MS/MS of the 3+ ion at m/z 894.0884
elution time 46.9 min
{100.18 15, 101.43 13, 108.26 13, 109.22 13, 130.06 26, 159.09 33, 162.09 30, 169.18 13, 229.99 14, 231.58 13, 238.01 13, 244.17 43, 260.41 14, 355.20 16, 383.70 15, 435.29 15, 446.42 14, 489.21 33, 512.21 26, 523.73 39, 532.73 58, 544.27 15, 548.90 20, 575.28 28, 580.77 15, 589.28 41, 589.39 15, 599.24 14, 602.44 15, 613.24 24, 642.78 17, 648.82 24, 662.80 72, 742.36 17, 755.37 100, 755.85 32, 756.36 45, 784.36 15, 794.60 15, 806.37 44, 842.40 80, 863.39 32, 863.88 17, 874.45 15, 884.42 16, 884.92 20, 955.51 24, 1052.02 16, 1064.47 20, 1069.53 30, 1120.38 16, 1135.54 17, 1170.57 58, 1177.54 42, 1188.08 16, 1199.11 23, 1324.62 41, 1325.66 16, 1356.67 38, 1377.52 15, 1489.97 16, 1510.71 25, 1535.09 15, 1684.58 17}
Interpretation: [+43.0058]-FNGGGHINHSIFWTNLSPNGGGEPK (confident)
PTMs: carbamylation on the N-terminus; Chemical formula: C119H170N36O36; Monoisotopic mass: 2679.2578 Da; Error: -5.4 ppm; Backbone bonds with an ion: 12 of 24; Protein: Superoxide dismutase [Mn], mitochondrial (SOD2, P04179); Organism: Homo sapiens; Measured neutral mass: 2679.243 Da; Order not fixed by the main ion series: F1-H6, I7-H9, P18-N19, G20-E23, P24-K25
Interpreted peaks: [(159.09, "W immonium"), (244.17, "y2"), (355.20, "y3-H2O"), (489.21, "b9++"), (512.21, "int(PNGGGE)"), (523.73, "b10-H2O++"), (532.73, "b10++"), (544.27, "y6"), (580.77, "b11-NH3++"), (589.28, "b11++"), (613.24, "b6"), (662.80, "b12++"), (755.37, "y8"), (755.85, "b13++"), (806.37, "b14++"), (842.40, "y9"), (863.39, "b15++"), (1064.47, "b10"), (1069.53, "y11"), (1170.57, "y12"), (1177.54, "b11"), (1324.62, "b12"), (1356.67, "y13"), (1510.71, "b13")]

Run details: Sample: Homo sapiens. Protease used: trypsin. Fragmentation technique: HCD.